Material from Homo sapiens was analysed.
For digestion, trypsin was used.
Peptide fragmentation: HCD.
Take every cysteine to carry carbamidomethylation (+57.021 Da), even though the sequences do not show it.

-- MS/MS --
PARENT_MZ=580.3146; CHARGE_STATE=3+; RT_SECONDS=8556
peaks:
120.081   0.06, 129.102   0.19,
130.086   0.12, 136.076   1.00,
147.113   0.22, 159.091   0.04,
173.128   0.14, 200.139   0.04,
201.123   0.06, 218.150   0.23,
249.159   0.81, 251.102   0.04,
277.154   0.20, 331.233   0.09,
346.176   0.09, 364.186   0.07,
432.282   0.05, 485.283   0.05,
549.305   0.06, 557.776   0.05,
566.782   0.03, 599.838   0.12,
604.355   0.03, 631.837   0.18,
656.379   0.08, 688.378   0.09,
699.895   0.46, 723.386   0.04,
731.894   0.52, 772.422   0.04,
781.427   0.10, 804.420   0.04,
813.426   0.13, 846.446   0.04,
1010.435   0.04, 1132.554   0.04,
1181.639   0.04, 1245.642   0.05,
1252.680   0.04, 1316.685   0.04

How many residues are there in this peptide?
15 amino acid residues.

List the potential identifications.
1) LYSLGNGRWM[Oxidation]LTLAK 99%

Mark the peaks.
[(136.076, "immonium Y"), (249.159, "a2"), (731.894, "y13(2+)"), (699.895, "y13-CH4SO(2+)"), (218.150, "y2"), (147.113, "y1"), (277.154, "b2"), (129.102, "y1-H2O"), (631.837, "y11(2+)"), (813.426, "y14(2+)"), (130.086, "y1-NH3"), (599.838, "y11-CH4SO(2+)"), (781.427, "y14-CH4SO(2+)"), (688.378, "y12(2+)"), (346.176, "b3-H2O"), (331.233, "y3"), (656.379, "y12-CH4SO(2+)"), (364.186, "b3"), (201.123, "y2-NH3"), (432.282, "y4"), (1245.642, "y11-NH3"), (159.091, "immonium W"), (804.420, "y14-H2O(2+)"), (200.139, "y2-H2O"), (251.102, "YS internal"), (723.386, "y13-NH3(2+)")]
Apparently also in the isolation window: RSIQFVDWCPTGFK, charge 3, m/z 580.96; its peaks: b4 485.283, y5 549.305, b7 846.446, y8 1010.435